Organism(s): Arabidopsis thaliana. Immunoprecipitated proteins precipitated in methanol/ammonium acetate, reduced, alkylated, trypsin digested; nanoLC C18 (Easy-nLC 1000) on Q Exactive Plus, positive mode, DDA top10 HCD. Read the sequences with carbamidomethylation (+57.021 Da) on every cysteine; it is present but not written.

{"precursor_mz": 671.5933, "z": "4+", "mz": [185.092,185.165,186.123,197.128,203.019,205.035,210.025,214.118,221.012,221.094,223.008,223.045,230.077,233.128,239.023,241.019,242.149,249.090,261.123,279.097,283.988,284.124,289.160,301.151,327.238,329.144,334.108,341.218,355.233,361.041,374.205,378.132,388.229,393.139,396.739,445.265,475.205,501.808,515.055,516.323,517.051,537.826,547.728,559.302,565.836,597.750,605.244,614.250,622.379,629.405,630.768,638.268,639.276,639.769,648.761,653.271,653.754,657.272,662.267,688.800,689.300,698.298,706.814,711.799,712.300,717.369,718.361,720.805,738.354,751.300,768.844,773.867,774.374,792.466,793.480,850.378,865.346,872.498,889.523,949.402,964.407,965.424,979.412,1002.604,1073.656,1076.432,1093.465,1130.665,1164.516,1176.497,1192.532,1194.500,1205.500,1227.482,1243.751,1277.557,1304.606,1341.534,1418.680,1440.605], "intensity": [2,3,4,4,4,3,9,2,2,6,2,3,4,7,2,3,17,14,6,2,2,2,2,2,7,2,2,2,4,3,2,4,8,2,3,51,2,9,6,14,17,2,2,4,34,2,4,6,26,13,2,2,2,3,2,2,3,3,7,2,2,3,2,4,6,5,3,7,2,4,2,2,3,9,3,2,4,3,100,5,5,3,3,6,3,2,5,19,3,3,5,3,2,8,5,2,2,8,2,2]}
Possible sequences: {"M[Oxidation]TEVNRSDYDNVIGALPYLKVNR": "99%"}
Share of listed intensity explained: 71% | Bonds covered: 14 of 22 | Source protein: Large ribosomal subunit protein bL35c (RPL35, Q8VZ55) | Protein positions: 120-142 | Organism: Arabidopsis thaliana
Annotated peaks:
  185.092 b2-CH4SO
  186.123 int. VN-CO
  214.118 int. VN
  221.094 a2
  230.077 int. DN
  233.128 int. PY-CO
  242.149 int. IGA
  249.090 b2
  261.123 int. PY
  279.097 int. DY
  289.160 y2
  329.144 int. DNV
  341.218 int. VIGA
  355.233 int. IGAL
  374.205 int. LPY
  378.132 b3
  388.229 y3
  393.139 int. YDN
  396.739 y6++
  445.265 y7++
  475.205 b8++
  501.808 y8++
  516.323 y4
  547.728 b9-H2O++
  565.836 y10++
  605.244 b10-H2O++
  614.250 b10++
  622.379 y11++
  629.405 y5
  662.267 b11-H2O++
  711.799 b12-H2O++
  712.300 b12-H2O++ isotope
  720.805 b12++
  792.466 y6
  793.480 y6 isotope
  872.498 y7-NH3
  889.523 y7
  949.402 b8
  1002.604 y8
  1130.665 y10
  1227.482 b10
  1243.751 y11
  1341.534 b11
  1440.605 b12